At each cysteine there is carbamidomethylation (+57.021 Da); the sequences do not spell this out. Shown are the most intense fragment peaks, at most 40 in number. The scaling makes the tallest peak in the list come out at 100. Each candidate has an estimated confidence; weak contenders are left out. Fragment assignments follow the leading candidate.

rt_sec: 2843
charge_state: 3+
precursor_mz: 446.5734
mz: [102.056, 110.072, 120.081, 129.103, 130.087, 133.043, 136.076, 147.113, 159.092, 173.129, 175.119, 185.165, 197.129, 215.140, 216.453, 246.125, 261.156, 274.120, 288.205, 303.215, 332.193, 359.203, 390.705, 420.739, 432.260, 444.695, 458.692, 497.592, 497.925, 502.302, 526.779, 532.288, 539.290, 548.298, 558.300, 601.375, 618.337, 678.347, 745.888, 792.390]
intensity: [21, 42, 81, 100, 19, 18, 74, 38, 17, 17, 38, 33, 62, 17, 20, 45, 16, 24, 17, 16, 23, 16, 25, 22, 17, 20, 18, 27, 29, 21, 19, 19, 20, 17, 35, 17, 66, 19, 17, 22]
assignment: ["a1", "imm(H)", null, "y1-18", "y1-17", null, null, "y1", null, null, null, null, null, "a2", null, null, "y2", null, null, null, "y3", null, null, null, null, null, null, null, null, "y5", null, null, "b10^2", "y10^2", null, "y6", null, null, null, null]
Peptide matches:
- ELEEHVVAVANK (0.99)
Modifications: none | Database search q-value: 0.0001 | Source protein: Trafficking protein particle complex 8 (Trappc8, A0A286YCX6) | Residues: 712-723 | Organism: Mus musculus | Precursor neutral mass: 1336.698 Da

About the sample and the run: The sample was prepared from Mus musculus. MTBE/MeOH/NH4Cl extraction; protein pellet lysed in urea, reduced, alkylated, trypsin digested, C18 desalted; nanoLC Q Exactive HF-X, DDA, positive mode. The sample: genotype: wild type; health: healthy. The protein sample was treated with trypsin for digestion. The instrument was Q Exactive HF-X, and the fragmentation method was HCD.